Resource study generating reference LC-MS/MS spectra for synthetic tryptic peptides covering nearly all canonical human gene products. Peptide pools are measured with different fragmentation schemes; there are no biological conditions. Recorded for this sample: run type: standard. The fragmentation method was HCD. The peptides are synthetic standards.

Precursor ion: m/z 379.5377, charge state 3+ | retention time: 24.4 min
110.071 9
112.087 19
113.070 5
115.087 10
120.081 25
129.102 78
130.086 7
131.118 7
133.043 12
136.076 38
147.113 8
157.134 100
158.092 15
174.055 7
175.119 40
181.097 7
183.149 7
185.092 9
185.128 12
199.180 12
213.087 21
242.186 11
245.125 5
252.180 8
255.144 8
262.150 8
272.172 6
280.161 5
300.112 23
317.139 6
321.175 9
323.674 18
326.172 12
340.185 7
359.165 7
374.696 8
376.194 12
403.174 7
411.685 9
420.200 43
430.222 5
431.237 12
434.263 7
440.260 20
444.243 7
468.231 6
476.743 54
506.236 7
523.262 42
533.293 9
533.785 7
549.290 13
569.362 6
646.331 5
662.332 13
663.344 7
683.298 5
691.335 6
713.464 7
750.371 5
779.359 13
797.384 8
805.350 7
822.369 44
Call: ALIC[Carbamidomethyl]RFNSR
Probability: 99%
Also possible: n/a
Calculated mass: 1135.5920 Da
Error: -0.7 ppm
Explained intensity: 50%
Cleavages seen: 7 of 8
Neutral mass: 1135.591 Da
Residues the ladder does not order: A1-L2
What each peak is: 112.09 -> immonium R-NH3 | 120.08 -> immonium F | 133.04 -> immonium C(cam) | 157.13 -> a2 | 158.09 -> y1-NH3 | 175.12 -> y1 | 185.13 -> b2 | 245.13 -> y2-NH3 | 262.15 -> y2 | 317.14 -> internal C[Carbamidomethyl]R | 340.19 -> y5^2 | 359.17 -> y3-NH3 | 376.19 -> y3 | 411.69 -> y6-NH3^2 | 420.20 -> y6^2 | 430.22 -> internal IC[Carbamidomethyl]R | 468.23 -> y7-NH3^2 | 476.74 -> y7^2 | 506.24 -> y4-NH3 | 523.26 -> y4 | 662.33 -> y5-NH3 | 822.37 -> y6-NH3